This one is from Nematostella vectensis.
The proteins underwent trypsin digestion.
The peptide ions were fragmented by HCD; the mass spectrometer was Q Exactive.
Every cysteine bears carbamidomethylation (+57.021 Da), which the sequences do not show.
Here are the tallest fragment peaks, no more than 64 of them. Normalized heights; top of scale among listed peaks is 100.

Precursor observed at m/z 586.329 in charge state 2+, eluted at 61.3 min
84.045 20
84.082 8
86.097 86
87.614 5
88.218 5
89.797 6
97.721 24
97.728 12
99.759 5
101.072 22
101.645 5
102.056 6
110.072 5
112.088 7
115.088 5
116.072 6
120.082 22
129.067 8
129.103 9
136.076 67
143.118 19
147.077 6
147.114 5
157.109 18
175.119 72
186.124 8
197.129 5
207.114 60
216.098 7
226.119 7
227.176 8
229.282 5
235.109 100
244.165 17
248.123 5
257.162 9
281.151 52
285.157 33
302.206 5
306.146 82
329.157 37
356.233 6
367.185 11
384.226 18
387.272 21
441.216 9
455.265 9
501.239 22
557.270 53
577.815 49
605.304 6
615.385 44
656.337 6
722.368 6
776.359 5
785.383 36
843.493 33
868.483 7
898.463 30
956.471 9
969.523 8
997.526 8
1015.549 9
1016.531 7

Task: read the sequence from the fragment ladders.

The precursor appears at m/z 586.329 with charge 2+; its neutral mass is 1170.643 Da.

With water plus a proton (19.018) as the starting point, the y ladder from the C-terminus reads:
y1 175.119: +156.101 = R
y3 387.272: +212.153 = a mass that would fit L/I + V
y5 615.385: +228.113 = a mass that would fit D + L/I, or E + V, or M + P
y7 843.493: +228.108 = a mass that would fit D + L/I, or E + V, or M + P
y9 1015.549: +172.056 = a mass that would fit D + G
The gap from the last y ion to the whole peptide (MH+) is 156.10, which corresponds to R

b series from the N-terminal end, starting value H+ (1.007):
b? 329.157: +328.150 = a stretch that the mass alone does not identify
b? 557.270: +228.113 = a mass that would fit D + L/I, or E + V, or M + P
b? 656.337: +99.067 = V
b? 785.383: +129.046 = E
b? 898.463: +113.080 = L/I
b? 997.526: +99.063 = V
From: last b ion; to: whole peptide (MH+ - H2O); difference: 156.11 = R

Sequence with mass gaps: R<gap 172.056><gap 228.113>VELVR. Any L could be I.

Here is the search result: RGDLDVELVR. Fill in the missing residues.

The gap of 172.056 is GD, calculated 172.048.
The gap of 228.113 is LD, calculated 228.111.
Total: 1170.636 Da calculated, 1170.643 Da from the precursor.

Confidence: 99%
Fragment assignments: 175.119 (y1), 387.272 (y3), 615.385 (y5), 843.493 (y7), 1015.549 (y9), 329.157 (b3), 557.270 (b5), 656.337 (b6), 785.383 (b7), 898.463 (b8), 997.526 (b9), 157.109 (y1-H2O), 257.162 (y2-NH3), 441.216 (b8-NH3²⁺), 577.815 (parent-NH3²⁺), 84.045 (imm E-H2O), 86.097 (imm L/I), 102.056 (imm E), 112.088 (imm R-NH3)